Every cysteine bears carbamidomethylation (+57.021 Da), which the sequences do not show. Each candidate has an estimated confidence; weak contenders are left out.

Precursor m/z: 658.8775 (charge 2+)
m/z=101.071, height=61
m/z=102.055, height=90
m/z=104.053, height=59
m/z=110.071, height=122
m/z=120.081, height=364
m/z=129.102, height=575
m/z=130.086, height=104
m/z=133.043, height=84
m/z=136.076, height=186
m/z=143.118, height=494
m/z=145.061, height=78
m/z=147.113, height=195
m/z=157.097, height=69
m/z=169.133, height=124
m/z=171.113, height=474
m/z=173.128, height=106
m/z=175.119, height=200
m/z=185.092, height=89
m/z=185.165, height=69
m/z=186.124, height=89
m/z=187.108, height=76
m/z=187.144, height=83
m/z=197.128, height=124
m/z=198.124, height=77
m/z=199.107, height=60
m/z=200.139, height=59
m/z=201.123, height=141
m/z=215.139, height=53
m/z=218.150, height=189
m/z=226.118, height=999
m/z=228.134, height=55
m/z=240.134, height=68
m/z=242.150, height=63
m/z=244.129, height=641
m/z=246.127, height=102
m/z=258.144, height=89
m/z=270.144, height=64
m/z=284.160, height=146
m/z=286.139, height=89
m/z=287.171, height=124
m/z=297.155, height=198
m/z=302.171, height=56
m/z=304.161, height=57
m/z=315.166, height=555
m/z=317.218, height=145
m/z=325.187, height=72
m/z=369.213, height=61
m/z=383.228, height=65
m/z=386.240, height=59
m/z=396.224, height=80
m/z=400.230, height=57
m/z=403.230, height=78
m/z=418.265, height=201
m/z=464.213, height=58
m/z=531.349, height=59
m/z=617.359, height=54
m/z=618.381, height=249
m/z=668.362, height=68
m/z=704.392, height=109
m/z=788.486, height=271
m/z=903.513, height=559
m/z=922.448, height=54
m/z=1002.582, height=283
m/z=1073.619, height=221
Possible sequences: {"GSVAVDGISLTVAK": "firm, 99%"}
Modified residues: none
Chemical formula: C57H101N15O20
Share of listed intensity explained: 72%
Bonds covered: 11 of 13
Protein match: Riboflavin synthase (ribE, A0AAQ2U831)
Location: 136-149
Species: Roseburia intestinalis
Observed mass: 1315.740 Da
Matched peaks: 147.113 y_1; 218.150 y_2; 317.218 y_3; 418.265 y_4; 531.349 y_5; 618.381 y_6; 788.486 y_8; 903.513 y_9; 1002.582 y_10; 1073.619 y_11; 145.061 b_2; 244.129 b_3; 315.166 b_4; 129.102 y_1-H2O; 130.086 y_1-NH3; 200.139 y_2-H2O; 201.123 y_2-NH3; 226.118 b_3-H2O; 297.155 b_4-H2O; 396.224 b_5-H2O; 287.171 a_4; 143.118 int VA-CO; 171.113 int VA; 187.108 int SV; 187.144 int LT-CO; 197.128 int LT-H2O; 215.139 int LT; 240.134 int SVA-H2O; 258.144 int SVA; 284.160 int SLT-H2O; 286.139 int AVD; 302.171 int SLT

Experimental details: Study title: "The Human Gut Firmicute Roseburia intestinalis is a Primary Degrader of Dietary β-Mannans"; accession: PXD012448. The specimen is from Roseburia intestinalis L1-82. Protein digestion was performed with trypsin. Mass spectrometer: Q Exactive. Fragmentation method: HCD.